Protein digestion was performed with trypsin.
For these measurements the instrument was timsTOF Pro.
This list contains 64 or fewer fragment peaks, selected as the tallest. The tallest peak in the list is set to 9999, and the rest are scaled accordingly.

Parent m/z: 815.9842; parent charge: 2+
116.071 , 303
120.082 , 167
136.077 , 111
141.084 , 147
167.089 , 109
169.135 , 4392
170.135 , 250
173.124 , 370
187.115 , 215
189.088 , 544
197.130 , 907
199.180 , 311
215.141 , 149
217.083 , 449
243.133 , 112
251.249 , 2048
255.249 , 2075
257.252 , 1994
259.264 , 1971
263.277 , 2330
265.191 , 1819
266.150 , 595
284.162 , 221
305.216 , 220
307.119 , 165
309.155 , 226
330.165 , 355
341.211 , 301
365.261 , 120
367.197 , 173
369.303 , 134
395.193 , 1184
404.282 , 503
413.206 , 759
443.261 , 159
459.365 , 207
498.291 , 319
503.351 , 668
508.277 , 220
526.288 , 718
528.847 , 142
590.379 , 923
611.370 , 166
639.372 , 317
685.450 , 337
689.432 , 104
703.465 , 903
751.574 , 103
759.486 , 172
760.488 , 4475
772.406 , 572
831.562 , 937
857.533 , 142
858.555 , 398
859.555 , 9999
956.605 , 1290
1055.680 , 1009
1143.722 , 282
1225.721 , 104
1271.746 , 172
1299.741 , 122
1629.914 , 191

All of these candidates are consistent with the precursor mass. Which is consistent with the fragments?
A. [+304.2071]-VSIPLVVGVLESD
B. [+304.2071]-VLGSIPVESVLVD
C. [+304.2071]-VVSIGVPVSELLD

Answer: C
b and y ions with a match: 1 for A, 1 for B and 10 for C.

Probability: 99%
Peak labels:
859.555: b6
760.488: b5
169.135: VP-CO internal
956.605: b7
1055.680: b8
831.562: a6
590.379: b3
197.130: VP internal
703.465: b4
526.288: PVSEL internal
503.351: b2
266.150: PVS-H2O internal
772.406: y7
189.088: SE-CO internal
404.282: b1
217.083: SE internal
330.165: SEL internal
685.450: b4-H2O
639.372: PVSELL internal
284.162: PVS internal
305.216: cleaved tag
1271.746: b10
243.133: EL internal